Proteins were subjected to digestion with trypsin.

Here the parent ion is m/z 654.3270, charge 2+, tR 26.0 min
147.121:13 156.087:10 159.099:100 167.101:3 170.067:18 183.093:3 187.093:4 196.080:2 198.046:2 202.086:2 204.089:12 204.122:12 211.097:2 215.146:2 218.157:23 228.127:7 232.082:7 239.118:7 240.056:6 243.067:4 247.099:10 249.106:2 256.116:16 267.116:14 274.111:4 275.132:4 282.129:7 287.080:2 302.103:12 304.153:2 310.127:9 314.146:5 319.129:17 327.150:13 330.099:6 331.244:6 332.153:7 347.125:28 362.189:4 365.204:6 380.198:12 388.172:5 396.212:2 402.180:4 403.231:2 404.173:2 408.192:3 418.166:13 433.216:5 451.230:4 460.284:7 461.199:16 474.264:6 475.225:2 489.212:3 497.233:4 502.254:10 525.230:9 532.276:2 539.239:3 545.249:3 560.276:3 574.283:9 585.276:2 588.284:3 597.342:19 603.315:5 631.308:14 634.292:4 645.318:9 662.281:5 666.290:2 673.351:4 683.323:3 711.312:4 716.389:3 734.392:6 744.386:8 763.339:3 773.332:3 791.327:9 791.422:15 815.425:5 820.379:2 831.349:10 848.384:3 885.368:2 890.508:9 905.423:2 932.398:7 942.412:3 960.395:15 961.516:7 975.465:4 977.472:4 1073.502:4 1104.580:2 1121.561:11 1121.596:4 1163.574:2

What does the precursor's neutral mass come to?
With 1.00728 as the proton mass, (m/z − 1.00728) × 2 = 1306.639 Da.

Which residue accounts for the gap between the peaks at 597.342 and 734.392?
The spacing of 137.050 matches histidine (H), whose residue mass is 137.059.

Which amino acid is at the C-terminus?
Lysine, symbol K.

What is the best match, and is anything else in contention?
1) WC[Carbamidomethyl]AVGHHEIAK - 0.99

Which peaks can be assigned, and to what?
159.10: a1
218.16: y2
319.13: a2
331.24: y3
332.15: int. GHH
347.13: b2
362.19: int. HEI-H2O
365.20: int. AVGH
380.20: int. HEI
388.17: int. C[Carbamidomethyl]AVG
396.21: y7^2+
404.17: int. HHE
418.17: b3
451.23: int. HEIA
460.28: y4
461.20: int. GHHE
489.21: b8^2+
597.34: y5
645.32: prec-H2O^2+
683.32: a6
711.31: b6
716.39: y6-H2O
734.39: y6
791.42: y7
820.38: a7
848.38: b7
890.51: y8
961.52: y9
1104.58: y10-NH3
1121.56: y10

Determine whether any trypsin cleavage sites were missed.
Missed cleavages: none.